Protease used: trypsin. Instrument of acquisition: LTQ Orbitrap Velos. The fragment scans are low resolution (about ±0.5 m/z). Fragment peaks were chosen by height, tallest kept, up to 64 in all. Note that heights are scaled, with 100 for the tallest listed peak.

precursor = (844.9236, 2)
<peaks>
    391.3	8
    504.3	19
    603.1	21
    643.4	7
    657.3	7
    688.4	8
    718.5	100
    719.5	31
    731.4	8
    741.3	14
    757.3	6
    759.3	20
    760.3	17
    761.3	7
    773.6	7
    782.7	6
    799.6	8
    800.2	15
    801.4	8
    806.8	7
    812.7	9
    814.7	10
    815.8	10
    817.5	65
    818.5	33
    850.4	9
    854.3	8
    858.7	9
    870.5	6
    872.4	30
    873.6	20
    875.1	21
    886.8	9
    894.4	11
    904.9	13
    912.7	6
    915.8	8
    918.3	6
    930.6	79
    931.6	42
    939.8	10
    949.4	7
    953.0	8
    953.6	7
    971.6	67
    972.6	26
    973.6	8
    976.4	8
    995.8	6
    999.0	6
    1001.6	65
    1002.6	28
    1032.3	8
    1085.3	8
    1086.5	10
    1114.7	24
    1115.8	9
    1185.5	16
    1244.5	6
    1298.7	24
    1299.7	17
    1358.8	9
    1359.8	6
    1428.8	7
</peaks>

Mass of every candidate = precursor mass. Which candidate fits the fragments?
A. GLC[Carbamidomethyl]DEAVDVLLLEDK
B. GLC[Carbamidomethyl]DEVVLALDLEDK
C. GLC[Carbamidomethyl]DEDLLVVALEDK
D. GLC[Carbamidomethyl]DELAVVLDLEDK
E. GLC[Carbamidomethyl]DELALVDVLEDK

E (GLC[Carbamidomethyl]DELALVDVLEDK).

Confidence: 99%
Ion assignments: 391.3 y(3)+; 504.3 y(4)+; 688.4 b(6)+; 718.5 y(6)+; 719.5 y(6)+ 13C; 731.4 a(7)+; 741.3 b(7)-H2O+; 759.3 b(7)+; 817.5 y(7)+; 818.5 y(7)+ 13C; 872.4 b(8)+; 873.6 b(8)+ 13C; 930.6 y(8)+; 931.6 y(8)+ 13C; 971.6 b(9)+; 972.6 b(9)+ 13C; 1001.6 y(9)+; 1002.6 y(9)+ 13C; 1086.5 b(10)+; 1114.7 y(10)+; 1115.8 y(10)+ 13C; 1185.5 b(11)+; 1298.7 b(12)+; 1299.7 b(12)+ 13C; 1358.8 y(12)+; 1359.8 y(12)+ 13C